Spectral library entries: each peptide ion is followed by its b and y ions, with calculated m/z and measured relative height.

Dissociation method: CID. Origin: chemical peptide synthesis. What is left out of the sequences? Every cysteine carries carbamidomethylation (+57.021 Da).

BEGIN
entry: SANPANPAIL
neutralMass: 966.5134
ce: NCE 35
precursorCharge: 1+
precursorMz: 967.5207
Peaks
'316.223' '1' y3
'370.172' '1' b4
'413.276' '10' y4
'441.209' '2' b5
'527.319' '4' y5
'555.252' '30' b6
'598.356' '1' y6
'652.305' '2' b7
'695.409' '25' y7
'723.342' '10' b8
'809.452' '11' y8
'836.426' '100' b9
'880.489' '1' y9
END

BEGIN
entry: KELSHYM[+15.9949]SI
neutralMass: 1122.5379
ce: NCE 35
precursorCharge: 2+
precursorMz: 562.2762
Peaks
'219.134' '15' y2
'258.145' '7' b2
'298.164' '1' b5^2
'333.649' '1' y5^2
'366.169' '19' y3
'371.229' '24' b3
'377.165' '1' y6^2
'379.695' '8' b6^2
'433.707' '1' y7^2
'453.213' '87' b7^2
'458.261' '14' b4
'496.729' '100' b8^2
'498.229' '3' y8^2
'529.233' '35' y4
'595.320' '63' b5
'666.292' '24' y5
'753.324' '36' y6
'758.383' '42' b6
'866.408' '28' y7
'905.419' '25' b7
'992.451' '2' b8
'995.450' '37' y8
END

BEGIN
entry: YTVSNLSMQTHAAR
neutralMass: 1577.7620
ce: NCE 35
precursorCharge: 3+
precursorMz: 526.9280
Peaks
'159.100' '1' y3^2
'175.119' '1' y1
'227.630' '1' y4^2
'246.156' '1' y2
'265.118' '17' b2
'278.154' '1' y5^2
'317.193' '1' y3
'342.183' '1' y6^2
'364.187' '1' b3
'407.703' '3' y7^2
'451.219' '15' b4
'451.219' '15' y8^2
'454.252' '2' y4
'507.761' '8' y9^2
'555.300' '2' y5
'564.783' '10' y10^2
'565.262' '11' b5
'608.299' '46' y11^2
'657.833' '100' y12^2
'667.314' '1' b12^2
'678.346' '2' b6
'683.358' '2' y6
'702.832' '1' b13^2
'708.357' '27' y13^2
'765.378' '1' b7
'814.399' '1' y7
'896.418' '1' b8
'901.431' '2' y8
'1014.515' '1' y9
'1024.477' '1' b9
'1125.525' '1' b10
'1128.558' '1' y10
'1215.590' '1' y11
END

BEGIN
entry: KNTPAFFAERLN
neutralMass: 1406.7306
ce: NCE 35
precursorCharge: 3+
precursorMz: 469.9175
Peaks
'133.061' '1' y1
'172.600' '1' b3^2
'221.126' '1' b4^2
'243.145' '1' b2
'246.145' '5' y2
'256.645' '1' b5^2
'266.148' '1' y4^2
'301.666' '26' y5^2
'330.179' '7' b6^2
'344.193' '5' b3
'375.201' '70' y6^2
'402.246' '13' y3
'439.232' '44' b8^2
'441.246' '1' b4
'448.735' '13' y7^2
'484.253' '1' y8^2
'503.753' '9' b9^2
'512.283' '20' b5
'531.289' '70' y4
'581.804' '16' b10^2
'602.326' '77' y5
'638.346' '100' b11^2
'640.325' '2' y11^2
'659.351' '66' b6
'749.394' '16' y6
'806.420' '18' b7
'877.457' '1' b8
'896.462' '1' y7
'1006.499' '1' b9
'1064.552' '1' y9
END

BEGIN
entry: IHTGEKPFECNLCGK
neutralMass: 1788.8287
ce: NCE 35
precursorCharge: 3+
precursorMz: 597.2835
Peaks
'204.134' '1' y2
'205.113' '1' b4^2
'239.128' '1' y4^2
'251.150' '12' b2
'296.150' '1' y5^2
'352.198' '2' b3
'364.165' '2' y3
'376.165' '1' y6^2
'382.208' '1' b7^2
'409.219' '1' b4
'440.686' '1' y7^2
'477.249' '1' y4
'514.220' '2' y8^2
'520.264' '2' b9^2
'538.262' '1' b5
'562.747' '13' y9^2
'591.292' '100' y5
'600.279' '1' b10^2
'626.794' '1' y10^2
'657.301' '1' b11^2
'666.357' '1' b6
'691.316' '1' y11^2
'713.843' '2' b12^2
'719.826' '15' y12^2
'751.323' '2' y6
'763.410' '2' b7
'770.350' '61' y13^2
'793.858' '3' b13^2
'822.369' '4' b14^2
'838.880' '1' y14^2
'880.365' '3' y7
'910.478' '1' b8
'1027.434' '1' y8
'1039.521' '1' b9
'1124.486' '2' y9
'1199.551' '1' b10
END

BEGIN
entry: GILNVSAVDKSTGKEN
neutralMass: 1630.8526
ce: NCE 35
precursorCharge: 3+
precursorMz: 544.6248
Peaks
'171.113' '5' b2
'195.603' '1' y3^2
'224.114' '1' y4^2
'262.103' '1' y2
'274.637' '1' y5^2
'284.197' '5' b3
'318.153' '1' y6^2
'382.201' '2' y7^2
'390.198' '1' y3
'398.240' '3' b4
'439.714' '2' y8^2
'447.220' '7' y4
'489.249' '4' y9^2
'497.308' '9' b5
'499.287' '4' b10^2
'524.767' '7' y10^2
'548.267' '1' y5
'568.283' '30' y11^2
'584.340' '4' b6
'593.327' '3' b12^2
'617.817' '14' y12^2
'635.299' '4' y6
'655.377' '1' b7
'674.839' '35' y13^2
'685.886' '2' b14^2
'731.381' '100' y14^2
'750.407' '6' b15^2
'754.446' '1' b8
'763.394' '1' y7
'787.923' '1' y15^2
'869.473' '1' b9
'878.421' '1' y8
'977.490' '1' y9
'997.568' '1' b10
'1048.527' '1' y10
'1084.600' '1' b11
END

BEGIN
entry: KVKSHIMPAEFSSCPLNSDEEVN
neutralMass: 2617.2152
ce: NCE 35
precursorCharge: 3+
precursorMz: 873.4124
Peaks
'347.224' '3' b6^2
'356.266' '2' b3
'361.172' '1' y3
'412.744' '18' b7^2
'443.298' '1' b4
'461.271' '2' b8^2
'490.214' '1' y4
'496.789' '4' b9^2
'561.310' '14' b10^2
'580.357' '2' b5
'605.241' '2' y5
'634.845' '14' b11^2
'678.361' '8' b12^2
'692.273' '3' y6
'693.441' '10' b6
'721.877' '10' b13^2
'801.892' '44' b14^2
'806.316' '5' y7
'824.481' '14' b7
'850.418' '4' b15^2
'906.960' '24' b16^2
'919.400' '1' y8
'921.534' '1' b8
'963.982' '20' b17^2
'992.571' '1' b9
'1007.498' '8' b18^2
'1016.453' '19' y9
'1065.011' '20' b19^2
'1088.470' '1' y19^2
'1121.614' '5' b10
'1129.533' '23' b20^2
'1131.986' '3' y20^2
'1176.484' '5' y10
'1194.054' '97' b21^2
'1196.033' '16' y21^2
'1243.588' '100' b22^2
'1245.567' '12' y22^2
'1263.516' '2' y11
'1268.682' '1' b11
'1350.548' '4' y12
'1355.714' '1' b12
'1442.746' '1' b13
'1497.616' '3' y13
'1602.777' '1' b14
'1626.659' '1' y14
'1697.696' '1' y15
'1794.749' '4' y16
'1925.789' '1' y17
'1926.956' '1' b17
END

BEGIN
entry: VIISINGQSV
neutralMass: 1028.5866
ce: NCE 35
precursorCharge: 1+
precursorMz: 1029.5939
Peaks
'326.244' '3' b3
'333.177' '2' y3
'390.198' '1' y4
'413.276' '15' b4
'504.241' '40' y5
'526.360' '15' b5
'617.325' '23' y6
'640.403' '34' b6
'697.424' '20' b7
'704.357' '97' y7
'817.441' '65' y8
'825.483' '81' b8
'912.515' '100' b9
'930.525' '5' y9
END

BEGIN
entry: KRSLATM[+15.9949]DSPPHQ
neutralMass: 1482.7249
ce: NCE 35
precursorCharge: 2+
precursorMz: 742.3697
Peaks
'284.135' '4' y2
'285.203' '3' b2
'381.188' '26' y3
'478.241' '35' y4
'485.319' '5' b4
'503.753' '4' b9^2
'565.273' '100' y5
'600.272' '3' y11^2
'657.404' '10' b6
'669.335' '77' b12^2
'678.322' '53' y12^2
'680.300' '19' y6
'804.440' '3' b7
'919.467' '100' b8
'1006.499' '9' b9
'1103.551' '1' b10
'1112.504' '1' y10
'1199.536' '5' y11
'1200.604' '7' b11
'1337.663' '6' b12
END

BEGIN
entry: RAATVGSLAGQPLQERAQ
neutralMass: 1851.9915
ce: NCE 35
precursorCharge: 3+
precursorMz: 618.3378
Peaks
'218.114' '3' y2
'228.146' '1' b2
'250.153' '1' b5^2
'278.664' '1' b6^2
'299.183' '1' b3
'316.162' '2' y5^2
'322.180' '1' b7^2
'372.704' '1' y6^2
'374.215' '9' y3
'378.722' '15' b8^2
'400.230' '4' b4
'414.240' '28' b9^2
'421.230' '56' y7^2
'442.751' '18' b10^2
'485.259' '11' y8^2
'499.299' '6' b5
'503.257' '15' y4
'506.780' '76' b11^2
'513.770' '20' y9^2
'549.289' '9' y10^2
'555.307' '7' b12^2
'556.320' '3' b6
'605.831' '1' y11^2
'611.849' '1' b13^2
'631.316' '13' y5
'643.352' '8' b7
'649.347' '1' y12^2
'675.878' '17' b14^2
'677.857' '2' y13^2
'727.392' '1' y14^2
'740.399' '18' b15^2
'744.400' '4' y6
'756.436' '20' b8
'777.915' '1' y15^2
'813.434' '1' y16^2
'818.450' '37' b16^2
'827.473' '18' b9
'841.453' '100' y7
'848.952' '1' y17^2
'853.968' '50' b17^2
'884.495' '6' b10
'969.511' '5' y8
'1012.553' '28' b11
'1026.533' '10' y9
'1097.570' '2' y10
'1210.654' '1' y11
'1222.690' '1' b13
'1354.707' '1' y13
END

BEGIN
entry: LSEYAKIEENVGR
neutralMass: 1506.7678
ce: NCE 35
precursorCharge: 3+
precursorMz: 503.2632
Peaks
'166.108' '1' y3^2
'175.119' '1' y1
'201.123' '15' b2
'223.130' '1' y4^2
'232.140' '5' y2
'287.651' '1' y5^2
'330.166' '2' b3
'331.209' '2' y3
'346.684' '1' b6^2
'352.172' '1' y6^2
'403.226' '1' b7^2
'408.714' '2' y7^2
'445.252' '5' y4
'467.748' '4' b8^2
'472.762' '6' y8^2
'493.229' '3' b4
'508.280' '3' y9^2
'532.269' '2' b9^2
'564.266' '2' b5
'574.294' '5' y5
'589.812' '33' y10^2
'638.825' '2' b11^2
'654.333' '100' y11^2
'667.335' '1' b12^2
'692.361' '1' b6
'697.849' '79' y12^2
'703.337' '27' y6
'805.445' '1' b7
'816.421' '3' y7
'934.488' '1' b8
'944.516' '1' y8
'1015.553' '1' y9
'1063.531' '1' b9
'1177.573' '1' b10
'1178.616' '1' y10
END

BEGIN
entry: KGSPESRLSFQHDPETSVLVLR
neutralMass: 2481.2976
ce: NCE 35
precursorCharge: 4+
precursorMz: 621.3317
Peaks
'175.119' '1' y1
'186.124' '1' b2
'194.139' '1' y3^2
'248.133' '1' b7^3
'250.129' '1' b5^2
'250.681' '1' y4^2
'273.156' '1' b3
'285.828' '1' b8^3
'288.203' '6' y2
'293.645' '1' b6^2
'300.216' '1' y5^2
'363.861' '1' b10^3
'370.208' '1' b4
'387.271' '11' y3
'394.255' '1' y7^2
'428.238' '2' b8^2
'452.234' '6' b12^3
'465.253' '2' y12^3
'471.754' '1' b9^2
'490.576' '72' b13^3
'499.251' '12' b5
'500.355' '38' y4
'507.303' '60' y9^2
'514.275' '3' y13^3
'543.286' '2' y14^3
'545.288' '5' b10^2
'564.817' '10' y10^2
'565.941' '35' b15^3
'580.981' '6' y15^3
'586.283' '6' b6
'599.424' '42' y5
'599.624' '42' b16^3
'609.317' '28' b11^2
'628.634' '2' b17^3
'633.346' '3' y11^2
'662.025' '38' y17^3
'677.847' '23' b12^2
'686.456' '18' y6
'697.375' '2' y12^2
'699.352' '9' b19^3
'705.039' '3' y18^3
'732.375' '3' b20^3
'735.360' '100' b13^2
'737.390' '7' y19^3
'742.384' '4' b7
'770.910' '5' y13^2
'783.887' '3' b14^2
'785.408' '61' y21^3
'787.504' '27' y7
'814.426' '4' y14^2
'848.408' '10' b15^2
'855.468' '2' b8
'870.968' '2' y15^2
'898.932' '4' b16^2
'916.546' '5' y8
'942.448' '4' b17^2
'942.500' '4' b9
'991.982' '5' b18^2
'1013.599' '35' y9
'1048.524' '2' b19^2
'1057.055' '1' y18^2
'1089.569' '1' b10
'1098.058' '1' b20^2
'1105.582' '1' y19^2
'1128.626' '3' y10
'1149.098' '1' y20^2
'1177.609' '1' y21^2
'1217.627' '1' b11
'1265.685' '1' y11
'1469.713' '1' b13
END